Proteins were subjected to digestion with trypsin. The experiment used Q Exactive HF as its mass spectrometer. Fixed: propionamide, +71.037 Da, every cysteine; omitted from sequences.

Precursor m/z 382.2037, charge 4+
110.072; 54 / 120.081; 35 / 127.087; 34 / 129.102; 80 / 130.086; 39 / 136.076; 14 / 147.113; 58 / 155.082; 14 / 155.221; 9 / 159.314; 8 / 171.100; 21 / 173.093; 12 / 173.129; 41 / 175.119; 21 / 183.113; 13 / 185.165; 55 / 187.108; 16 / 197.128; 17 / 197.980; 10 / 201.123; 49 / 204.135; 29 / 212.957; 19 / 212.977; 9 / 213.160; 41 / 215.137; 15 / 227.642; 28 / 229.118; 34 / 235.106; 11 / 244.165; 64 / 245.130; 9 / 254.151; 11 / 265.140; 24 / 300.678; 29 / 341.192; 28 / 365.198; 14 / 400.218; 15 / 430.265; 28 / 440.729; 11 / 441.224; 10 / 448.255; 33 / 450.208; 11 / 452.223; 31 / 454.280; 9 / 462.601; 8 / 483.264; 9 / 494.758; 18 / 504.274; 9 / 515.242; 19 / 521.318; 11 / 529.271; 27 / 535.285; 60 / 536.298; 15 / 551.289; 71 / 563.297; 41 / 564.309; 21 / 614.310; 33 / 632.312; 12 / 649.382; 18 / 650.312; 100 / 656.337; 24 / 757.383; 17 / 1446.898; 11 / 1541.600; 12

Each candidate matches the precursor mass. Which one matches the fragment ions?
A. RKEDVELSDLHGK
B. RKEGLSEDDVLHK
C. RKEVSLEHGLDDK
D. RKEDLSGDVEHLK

The answer is A. Tally of matched b and y ions: 10 for A, 1 for B, 2 for C and 4 for D.

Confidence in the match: secure
Marked peaks:
ion	m/z
y1	147.11
y2	204.14
y3	341.19
y3++	171.10
y4	454.28
y4++	227.64
y6	656.34
b4	529.27
b4++	265.14
b6	757.38
y1-H2O	129.10
y1-NH3	130.09
y2-NH3	187.11
y5-H2O	551.29
y8-H2O++	440.73
y8-NH3++	441.22
imm(H)	110.07